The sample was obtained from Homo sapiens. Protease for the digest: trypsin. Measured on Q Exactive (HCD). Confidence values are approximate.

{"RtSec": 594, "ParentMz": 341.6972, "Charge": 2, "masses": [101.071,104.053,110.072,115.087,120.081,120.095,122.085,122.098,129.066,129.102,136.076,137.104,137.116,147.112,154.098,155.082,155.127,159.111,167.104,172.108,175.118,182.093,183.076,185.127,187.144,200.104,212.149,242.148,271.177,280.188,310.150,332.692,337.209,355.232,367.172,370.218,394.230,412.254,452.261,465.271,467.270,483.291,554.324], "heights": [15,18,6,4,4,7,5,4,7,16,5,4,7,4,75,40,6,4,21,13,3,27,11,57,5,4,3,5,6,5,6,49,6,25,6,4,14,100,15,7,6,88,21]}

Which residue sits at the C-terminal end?
Arginine, written R.

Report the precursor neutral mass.
Take the m/z, subtract 1.00728, multiply what remains by 2, and you get 681.380 Da.

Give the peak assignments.
ion	m/z
a1	101.071
int. AG	129.066
a2	172.108
b2-H2O	182.093
b2-NH3	183.076
y1	185.127
b2	200.104
y5++	242.148
b4-H2O	310.150
precursor-H2O++	332.692
y3	355.232
b5-H2O	367.172
y4	412.254
y5	483.291
y6	554.324

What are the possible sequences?
QAAGGLR(+10.01) (confident, 99%)

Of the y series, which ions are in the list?
y1, y3, y4, y5 and y6.

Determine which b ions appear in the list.
b2.

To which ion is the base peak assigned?
The peak at m/z 412.254 comes from y4, that is, the last 4 residues (GGLR), charge 1+.